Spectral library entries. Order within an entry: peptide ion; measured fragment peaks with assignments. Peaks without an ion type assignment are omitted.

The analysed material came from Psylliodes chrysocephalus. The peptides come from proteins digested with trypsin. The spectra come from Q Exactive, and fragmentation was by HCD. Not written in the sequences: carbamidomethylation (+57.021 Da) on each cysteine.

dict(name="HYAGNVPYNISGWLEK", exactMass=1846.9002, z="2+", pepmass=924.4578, Mz=[129.102, 130.086, 136.076, 147.113, 159.092, 258.144, 273.134, 276.155, 301.129, 354.156, 372.166, 375.166, 389.240, 429.191, 526.205, 543.231, 575.324, 614.304, 625.273, 632.343, 642.300, 719.372, 832.458, 915.454, 946.499, 1129.545, 1206.615, 1273.598, 1305.681, 1459.681, 1476.755, 1547.786, 1701.793, 1710.841], int=[11, 5, 6, 12, 17, 11, 64, 12, 100, 28, 13, 5, 14, 5, 7, 19, 7, 26, 8, 13, 66, 22, 7, 11, 8, 12, 88, 9, 8, 10, 19, 46, 5, 9], annotation=["y1-H2O", "y1-NH3", "imm. Y", "y1", "imm. W", "y2-H2O", "a2", "y2", "b2", "b3-H2O", "b3", "internal-PYN", "y3", "b4", "b5-NH3", "b5", "y4", "a6", "b6-NH3", "y5", "b6", "y6", "y7", "p-H2O²⁺", "y8", "b10", "y10", "b12", "y11", "b13", "y13", "y14", "b15", "y15"])
Confidence in the match: secure, 99%

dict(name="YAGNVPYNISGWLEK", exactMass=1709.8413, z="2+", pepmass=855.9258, Mz=[129.102, 130.086, 136.076, 147.113, 159.091, 172.071, 207.112, 235.108, 243.109, 250.118, 258.144, 271.138, 274.122, 276.154, 278.114, 292.129, 342.176, 375.168, 378.176, 389.142, 389.237, 406.171, 477.245, 488.215, 505.241, 603.810, 632.339, 719.372, 832.452, 946.502, 1109.547, 1206.614, 1305.685], int=[9, 5, 45, 7, 10, 10, 14, 20, 14, 36, 6, 7, 15, 6, 14, 7, 13, 8, 5, 5, 5, 30, 20, 13, 23, 10, 9, 19, 7, 9, 6, 100, 6], annotation=["y1-H2O", "y1-NH3", "imm. Y", "y1", "imm. W", "internal-GN", "a2", "b2", "internal-AGN", "internal-YN-CO", "y2-H2O", "internal-GNV", "b3-H2O", "y2", "internal-YN", "b3", "internal-AGNV", "internal-PYN", "a4", "b4-NH3", "y3", "b4", "a5", "b5-NH3", "b5", "y10²⁺", "y5", "y6", "y7", "y8", "y9", "y10", "y11"])
Confidence in the match: secure, 99%

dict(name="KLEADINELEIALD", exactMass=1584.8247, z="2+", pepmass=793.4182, Mz=[157.134, 185.129, 215.139, 228.134, 229.118, 243.134, 244.092, 247.129, 300.155, 314.171, 318.164, 371.232, 442.269, 457.231, 513.776, 557.294, 569.789, 578.299, 634.840, 670.371, 784.424, 913.462, 1026.546, 1138.563, 1155.590, 1268.676, 1339.708], int=[24, 36, 7, 9, 17, 17, 5, 37, 19, 5, 6, 7, 5, 21, 19, 9, 5, 44, 7, 11, 10, 35, 22, 5, 100, 15, 22], annotation=["internal-IA-CO", "internal-IA", "internal-LE-CO", "internal-IN", "y2-H2O", "internal-LE", "internal-NE", "y2", "y3-H2O", "internal-LEA", "y3", "b3", "b4", "b8²⁺", "b9²⁺", "b5", "b10-NH3²⁺", "b10²⁺", "b11²⁺", "b6", "b7", "b8", "b9", "b10-NH3", "b10", "b11", "b12"])
Confidence in the match: secure, 99%

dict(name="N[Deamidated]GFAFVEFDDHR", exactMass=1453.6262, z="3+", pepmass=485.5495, Mz=[102.056, 110.071, 120.081, 145.061, 173.056, 175.119, 191.117, 201.123, 219.113, 219.148, 229.118, 247.144, 292.129, 312.177, 320.123, 345.154, 363.165, 376.185, 391.160, 400.669, 409.677, 427.202, 447.226, 459.209, 532.745, 542.229, 568.260, 689.299, 800.325, 818.339, 917.407], int=[5, 2, 100, 7, 7, 13, 18, 10, 19, 15, 6, 6, 2, 28, 4, 5, 2, 6, 2, 7, 5, 4, 4, 9, 8, 7, 5, 17, 2, 24, 9], annotation=["imm. E", "imm. H", "imm. F", "a2", "b2", "y1", "internal-FA-CO", "internal-VE-CO", "internal-FA", "internal-FV-CO", "internal-VE", "internal-FV", "a3", "y2", "b3", "y5²⁺", "a4", "internal-FVE", "b4", "y6-H2O²⁺", "y6²⁺", "y3", "internal-AFVE", "y7²⁺", "y8²⁺", "y4", "y9²⁺", "y5", "y6-H2O", "y6", "y7"])
Confidence in the match: secure, 98%

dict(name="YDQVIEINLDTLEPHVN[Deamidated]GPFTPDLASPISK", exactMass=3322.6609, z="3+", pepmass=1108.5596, Mz=[228.134, 234.145, 235.120, 244.093, 279.097, 343.161, 407.156, 427.254, 444.280, 449.213, 456.246, 478.230, 506.225, 531.314, 619.310, 715.438, 748.352, 861.433, 889.459, 927.517, 944.982, 953.981, 1010.531, 1061.050, 1118.563, 1175.102, 1223.618, 1232.128, 1272.681, 1288.672, 1329.706, 1344.185, 1353.177, 1409.723, 1444.734, 1543.811, 1777.918], int=[13, 8, 9, 11, 13, 17, 100, 9, 37, 9, 9, 24, 64, 19, 22, 16, 22, 9, 43, 27, 11, 10, 11, 16, 20, 11, 9, 43, 14, 31, 53, 13, 45, 51, 38, 9, 36], annotation=["internal-QV", "y2", "internal-PH", "internal-DQ", "b2", "internal-DQV", "b3", "y4-NH3", "y4", "internal-PHVN[Deamidated]", "internal-DQVI", "a4", "b4", "y5", "b5", "y7", "b6", "b7", "y17²⁺", "y9", "y18-H2O²⁺", "y18²⁺", "y19²⁺", "y20²⁺", "y21²⁺", "y22²⁺", "y23-NH3²⁺", "y23²⁺", "y12", "y24²⁺", "y13", "y25-H2O²⁺", "y25²⁺", "y26²⁺", "y14", "y15", "y17"])
Confidence in the match: secure, 99%